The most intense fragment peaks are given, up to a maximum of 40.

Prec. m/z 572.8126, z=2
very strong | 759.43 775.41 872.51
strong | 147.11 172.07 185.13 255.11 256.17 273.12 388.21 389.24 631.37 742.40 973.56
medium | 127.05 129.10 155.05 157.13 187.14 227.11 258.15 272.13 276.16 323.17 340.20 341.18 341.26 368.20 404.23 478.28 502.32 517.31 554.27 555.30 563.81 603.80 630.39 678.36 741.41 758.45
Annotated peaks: y1 +K (147.11), y2 +E (276.16), y3 +L (389.24), y4 +I (502.32), y5 +E (631.37), y6 +Q (759.43), y7 +L (872.51), y8 +T (973.56), b2 +GN (172.07), b3 +T (273.12), y1-H2O (129.10), y2-H2O (258.15), y6-H2O (741.41), y6-NH3 (742.40), y8-H2O^2 (478.28), b2-NH3 (155.05), b3-H2O (255.11), b4-H2O (368.20), prec-H2O^2 (563.81)
ID: GNTLQEILEK
Chance of being right: 99%
Formula: C49H85N13O18; Mass error: -2.5 ppm; Explained intensity: 57%; Measured neutral mass: 1143.611 Da
Probable second peptide in the scan: EAALQLLTQR [z=2] - b3 (272.13), y3 (404.23), y4 (517.31), y5 (630.39), y6 (758.45)

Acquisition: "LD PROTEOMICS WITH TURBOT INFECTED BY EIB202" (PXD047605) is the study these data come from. The sample under study is from Scophthalmus maximus. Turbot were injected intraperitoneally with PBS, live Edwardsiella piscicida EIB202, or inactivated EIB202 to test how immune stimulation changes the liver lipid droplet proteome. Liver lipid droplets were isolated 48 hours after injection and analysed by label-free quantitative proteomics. The sample: material: liver lipid droplets; time: 48 hours post-injection; treatment: PBS injection (control). The enzyme used for digestion was trypsin. Instrument: Q Exactive HF (fragmentation by HCD).